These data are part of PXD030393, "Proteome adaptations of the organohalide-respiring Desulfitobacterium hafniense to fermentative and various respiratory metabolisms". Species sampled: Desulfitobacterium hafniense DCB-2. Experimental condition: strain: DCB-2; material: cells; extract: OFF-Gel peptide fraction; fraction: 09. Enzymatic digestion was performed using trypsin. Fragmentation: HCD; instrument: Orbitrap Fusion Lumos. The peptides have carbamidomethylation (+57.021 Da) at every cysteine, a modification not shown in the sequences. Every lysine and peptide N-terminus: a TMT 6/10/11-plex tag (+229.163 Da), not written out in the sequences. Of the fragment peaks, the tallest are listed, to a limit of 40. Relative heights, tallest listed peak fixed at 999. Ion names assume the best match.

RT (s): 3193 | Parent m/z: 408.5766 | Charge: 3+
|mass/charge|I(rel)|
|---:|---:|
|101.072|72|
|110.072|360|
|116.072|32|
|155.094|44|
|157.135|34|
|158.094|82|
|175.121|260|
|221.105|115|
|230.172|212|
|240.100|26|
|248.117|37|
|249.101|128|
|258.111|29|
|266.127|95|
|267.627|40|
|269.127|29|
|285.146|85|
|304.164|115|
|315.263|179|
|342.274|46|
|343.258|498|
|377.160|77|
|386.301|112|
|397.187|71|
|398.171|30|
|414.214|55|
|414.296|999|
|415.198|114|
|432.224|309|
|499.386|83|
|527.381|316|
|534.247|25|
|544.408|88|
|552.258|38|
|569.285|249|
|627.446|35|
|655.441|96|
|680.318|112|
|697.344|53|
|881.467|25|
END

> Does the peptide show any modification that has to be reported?
The answer is no.

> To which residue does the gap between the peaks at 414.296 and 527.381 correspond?
The gap is 113.085, which matches leucine or isoleucine (L/I), residue mass 113.084.

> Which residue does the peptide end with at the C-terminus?
R (arginine).

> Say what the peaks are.
101.072  Q immonium
110.072  H immonium
158.094  y1-NH3
175.121  y1
230.172  tag ion
240.100  internal QE-H2O
258.111  internal QE
266.127  internal QH
285.146  y4 2+
304.164  y2
315.263  a1
343.258  b1
386.301  a2
414.214  y3-H2O
414.296  b2
415.198  y3-NH3
432.224  y3
499.386  a3
527.381  b3
552.258  y4-NH3
569.285  y4
627.446  a4
655.441  b4
680.318  y5-NH3
697.344  y5
881.467  y7

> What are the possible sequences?
IALQHQER, 99%

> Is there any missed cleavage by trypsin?
It has none.